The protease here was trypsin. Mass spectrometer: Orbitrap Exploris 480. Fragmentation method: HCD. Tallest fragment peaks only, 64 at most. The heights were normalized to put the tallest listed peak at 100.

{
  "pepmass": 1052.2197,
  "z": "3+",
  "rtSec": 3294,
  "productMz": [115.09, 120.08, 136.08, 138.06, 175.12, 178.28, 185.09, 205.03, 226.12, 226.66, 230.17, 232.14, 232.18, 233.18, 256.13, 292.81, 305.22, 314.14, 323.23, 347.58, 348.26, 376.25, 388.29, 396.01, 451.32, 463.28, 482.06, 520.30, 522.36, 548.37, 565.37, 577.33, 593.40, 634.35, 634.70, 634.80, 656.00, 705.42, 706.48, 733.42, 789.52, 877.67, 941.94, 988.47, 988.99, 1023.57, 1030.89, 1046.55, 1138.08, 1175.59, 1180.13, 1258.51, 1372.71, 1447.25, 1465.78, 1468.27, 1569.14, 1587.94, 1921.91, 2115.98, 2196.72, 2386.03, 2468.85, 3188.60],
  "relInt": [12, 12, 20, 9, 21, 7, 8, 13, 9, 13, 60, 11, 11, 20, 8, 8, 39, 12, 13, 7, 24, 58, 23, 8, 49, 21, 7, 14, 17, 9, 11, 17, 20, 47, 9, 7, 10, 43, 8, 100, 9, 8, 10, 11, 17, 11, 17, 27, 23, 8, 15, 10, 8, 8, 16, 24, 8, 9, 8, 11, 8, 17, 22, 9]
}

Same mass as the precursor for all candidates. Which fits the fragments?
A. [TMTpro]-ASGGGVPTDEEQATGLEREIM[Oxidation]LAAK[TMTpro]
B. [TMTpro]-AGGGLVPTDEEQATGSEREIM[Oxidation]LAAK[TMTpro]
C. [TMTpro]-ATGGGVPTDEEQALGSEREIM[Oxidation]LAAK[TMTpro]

A, sequence [TMTpro]-ASGGGVPTDEEQATGLEREIM[Oxidation]LAAK[TMTpro]. Per candidate, the matched b and y ions number 12 for A, 5 for B and 5 for C.

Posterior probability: 99%
Assignments: 733.42 is b6, 376.25 is b1, 451.32 is y1, 634.35 is b5, 705.42 is a6, 305.22 is whole tag, 1046.55 is b9, 348.26 is a1, 463.28 is b2, 593.40 is y3, 1030.89 is prec-CH4SO^3, 522.36 is y2, 577.33 is b4, 520.30 is b3, 314.14 is int. PTD, 789.52 is y5-CH4SO, 1587.94 is y12-CH4SO, 1175.59 is b10, 706.48 is y4